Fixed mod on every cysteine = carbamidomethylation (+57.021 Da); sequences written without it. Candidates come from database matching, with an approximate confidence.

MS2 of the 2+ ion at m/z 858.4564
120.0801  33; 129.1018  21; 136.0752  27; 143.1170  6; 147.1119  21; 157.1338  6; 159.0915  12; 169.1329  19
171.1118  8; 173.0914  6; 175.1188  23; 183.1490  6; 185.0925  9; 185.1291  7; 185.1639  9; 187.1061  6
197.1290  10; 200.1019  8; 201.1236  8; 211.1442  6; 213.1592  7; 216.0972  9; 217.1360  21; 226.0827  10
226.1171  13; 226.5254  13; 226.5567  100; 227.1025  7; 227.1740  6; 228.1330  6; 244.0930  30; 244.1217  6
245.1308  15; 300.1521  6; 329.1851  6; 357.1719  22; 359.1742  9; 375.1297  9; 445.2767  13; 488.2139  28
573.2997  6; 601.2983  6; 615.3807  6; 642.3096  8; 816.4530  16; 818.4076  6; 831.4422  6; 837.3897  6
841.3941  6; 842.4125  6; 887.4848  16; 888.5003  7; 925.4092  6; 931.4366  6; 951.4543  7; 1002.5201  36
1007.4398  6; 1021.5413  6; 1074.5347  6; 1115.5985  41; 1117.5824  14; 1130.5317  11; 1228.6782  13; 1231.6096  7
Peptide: LMNEILDASNGLGAAVK (75%); else LMNELLDASNGLGAAVK (25%)
I/L variants: identical fragment masses.
Assignments, assuming the first:
120.0801  33 [n/a]; 129.1018  21 [y1-18]; 136.0752  27 [n/a]; 143.1170  6 [n/a]; 147.1119  21 [y1]; 157.1338  6 [n/a]; 159.0915  12 [n/a]; 169.1329  19 [n/a]
171.1118  8 [n/a]; 173.0914  6 [n/a]; 175.1188  23 [n/a]; 183.1490  6 [n/a]; 185.0925  9 [n/a]; 185.1291  7 [n/a]; 185.1639  9 [n/a]; 187.1061  6 [n/a]
197.1290  10 [n/a]; 200.1019  8 [int. GAA]; 201.1236  8 [n/a]; 211.1442  6 [n/a]; 213.1592  7 [n/a]; 216.0972  9 [n/a]; 217.1360  21 [a2]; 226.0827  10 [n/a]
226.1171  13 [n/a]; 226.5254  13 [n/a]; 226.5567  100 [n/a]; 227.1025  7 [n/a]; 227.1740  6 [n/a]; 228.1330  6 [int. GLG]; 244.0930  30 [n/a]; 244.1217  6 [n/a]
245.1308  15 [b2]; 300.1521  6 [int. LDA]; 329.1851  6 [n/a]; 357.1719  22 [int. NEI]; 359.1742  9 [b3]; 375.1297  9 [int. MNE]; 445.2767  13 [y5]; 488.2139  28 [b4]
573.2997  6 [a5]; 601.2983  6 [b5]; 615.3807  6 [y7]; 642.3096  8 [n/a]; 816.4530  16 [y9]; 818.4076  6 [n/a]; 831.4422  6 [n/a]; 837.3897  6 [n/a]
841.3941  6 [n/a]; 842.4125  6 [n/a]; 887.4848  16 [y10]; 888.5003  7 [n/a]; 925.4092  6 [n/a]; 931.4366  6 [n/a]; 951.4543  7 [n/a]; 1002.5201  36 [y11]
1007.4398  6 [n/a]; 1021.5413  6 [n/a]; 1074.5347  6 [n/a]; 1115.5985  41 [y12]; 1117.5824  14 [n/a]; 1130.5317  11 [n/a]; 1228.6782  13 [y13]; 1231.6096  7 [n/a]

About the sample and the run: Experimental condition: material: tomb wall material. Proteins were digested with trypsin. Instrument = Orbitrap Exploris 480.